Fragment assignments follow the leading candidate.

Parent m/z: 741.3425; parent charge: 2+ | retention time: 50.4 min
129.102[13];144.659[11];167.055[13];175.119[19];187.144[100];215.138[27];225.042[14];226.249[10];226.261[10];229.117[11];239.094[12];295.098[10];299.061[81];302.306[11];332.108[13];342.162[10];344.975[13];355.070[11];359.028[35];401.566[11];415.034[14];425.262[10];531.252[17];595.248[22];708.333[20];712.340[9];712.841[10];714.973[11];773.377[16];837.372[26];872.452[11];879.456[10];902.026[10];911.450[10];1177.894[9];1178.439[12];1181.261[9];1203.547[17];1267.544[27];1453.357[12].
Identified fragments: 175.119: y_1 +R, 595.248: y_5, 708.333: y_6 +I, 837.372: y_7 +E, 1267.544: y_11, 215.138: b_2 +TI, 531.252: y_5-CH4SO, 773.377: y_7-CH4SO, 1203.547: y_11-CH4SO, 187.144: a_2, 332.108: int(DDT)
Interpretation: TIDDTVEISEGM[+15.9949]R [probable]
Elemental formula: C59H100N16O26S
Error: -0.7 ppm
Intensity explained: 42%
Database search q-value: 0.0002
Protein: 60 kDa chaperonin (A0A0F7SNM6)

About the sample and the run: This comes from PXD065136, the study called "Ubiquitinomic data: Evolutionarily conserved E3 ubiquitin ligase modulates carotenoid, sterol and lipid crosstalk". The sample derives from Phaffia rhodozyma. Experimental condition: strain: CBS 6938; genotype: wild type; material: cells; time: 12 h culture; extract: K-ε-GG ubiquitin remnant peptide enrichment. Peptides were generated by digestion with trypsin. For these measurements the instrument was Q Exactive HF-X and fragmentation was done by HCD.